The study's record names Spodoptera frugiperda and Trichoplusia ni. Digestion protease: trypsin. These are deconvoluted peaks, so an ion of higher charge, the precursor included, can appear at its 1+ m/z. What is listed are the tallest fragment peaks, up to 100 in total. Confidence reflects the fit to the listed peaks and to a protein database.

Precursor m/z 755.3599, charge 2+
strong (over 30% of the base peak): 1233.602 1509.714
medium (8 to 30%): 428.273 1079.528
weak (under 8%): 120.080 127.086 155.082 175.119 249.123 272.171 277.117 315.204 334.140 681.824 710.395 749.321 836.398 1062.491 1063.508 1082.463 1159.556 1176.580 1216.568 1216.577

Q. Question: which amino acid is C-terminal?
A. The residue is arginine (R).

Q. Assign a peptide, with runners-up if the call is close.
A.
1) FEGPPEFYDRPR (99%)

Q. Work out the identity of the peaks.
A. y1 (175.119), y2 (272.171), y3 (428.273), y8 (1079.528), y9 (1176.580), y10 (1233.602), y11++ (681.824), b2 (277.117), b3 (334.140), y6-NH3 (836.398), y8-NH3 (1062.491), y9-NH3 (1159.556), y10-NH3 (1216.577), a2 (249.123), prec (1509.714), internal GP-CO (127.086), internal GP (155.082), imm F (120.080)

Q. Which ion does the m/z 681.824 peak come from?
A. m/z 681.824 is assigned as y11++, that is, the last 11 residues (EGPPEFYDRPR), charge 2+.

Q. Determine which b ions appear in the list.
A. b2 and b3.